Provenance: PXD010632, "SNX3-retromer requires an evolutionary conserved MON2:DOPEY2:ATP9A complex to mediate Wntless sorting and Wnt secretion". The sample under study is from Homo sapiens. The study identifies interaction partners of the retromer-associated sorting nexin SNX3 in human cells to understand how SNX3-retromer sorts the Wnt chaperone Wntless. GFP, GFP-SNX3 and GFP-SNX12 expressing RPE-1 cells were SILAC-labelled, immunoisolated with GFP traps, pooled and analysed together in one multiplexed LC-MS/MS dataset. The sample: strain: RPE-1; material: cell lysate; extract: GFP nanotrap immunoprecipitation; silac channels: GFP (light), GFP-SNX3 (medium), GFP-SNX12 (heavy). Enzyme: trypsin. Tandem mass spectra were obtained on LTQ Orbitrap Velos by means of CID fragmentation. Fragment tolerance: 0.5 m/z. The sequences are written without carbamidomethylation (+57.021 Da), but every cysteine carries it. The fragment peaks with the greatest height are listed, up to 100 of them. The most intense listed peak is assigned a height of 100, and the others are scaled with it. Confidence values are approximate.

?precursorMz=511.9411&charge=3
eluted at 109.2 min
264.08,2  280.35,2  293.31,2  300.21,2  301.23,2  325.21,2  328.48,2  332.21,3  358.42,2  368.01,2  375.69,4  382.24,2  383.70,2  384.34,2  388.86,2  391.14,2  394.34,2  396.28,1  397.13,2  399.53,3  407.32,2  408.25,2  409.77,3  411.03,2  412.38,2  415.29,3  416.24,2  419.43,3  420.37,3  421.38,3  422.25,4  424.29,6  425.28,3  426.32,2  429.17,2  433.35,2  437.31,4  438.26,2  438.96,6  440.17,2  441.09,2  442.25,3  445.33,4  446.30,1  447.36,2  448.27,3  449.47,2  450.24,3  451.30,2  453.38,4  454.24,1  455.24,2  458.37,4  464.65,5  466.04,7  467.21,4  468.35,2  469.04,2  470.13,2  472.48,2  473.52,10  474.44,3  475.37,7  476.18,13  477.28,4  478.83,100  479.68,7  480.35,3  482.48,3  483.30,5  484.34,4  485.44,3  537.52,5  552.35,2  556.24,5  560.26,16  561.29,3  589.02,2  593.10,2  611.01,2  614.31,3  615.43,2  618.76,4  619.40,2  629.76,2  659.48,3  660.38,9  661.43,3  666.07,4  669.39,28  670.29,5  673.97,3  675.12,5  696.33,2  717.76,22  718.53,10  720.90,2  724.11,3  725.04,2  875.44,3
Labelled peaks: 478.83 b8-H2O++ or y11+++, 669.39 y10++, 717.76 y11++, 560.26 y4, 660.38 y10-H2O++, 445.33 y3, 561.29 y4 13C, 332.21 y2, 875.44 b7, 446.30 y3 13C
Plausible peptides: {"VPTYK[Label:13C(6)15N(2)]DYVDLFR[Label:13C(6)15N(4)]": "99%"}
Modified residues: a heavy SILAC label on K5 and a heavy SILAC label on R12
Monoisotopic mass: 1532.7994 Da
Precursor error: +1.3 ppm
Explained intensity: 40%
Bonds covered: 6 of 11
Protein match: DNA-dependent protein kinase catalytic subunit (PRKDC, P78527)
Residues: 521-532
Neutral mass: 1532.801 Da
Order taken from the database: T3-Y7, F11-R12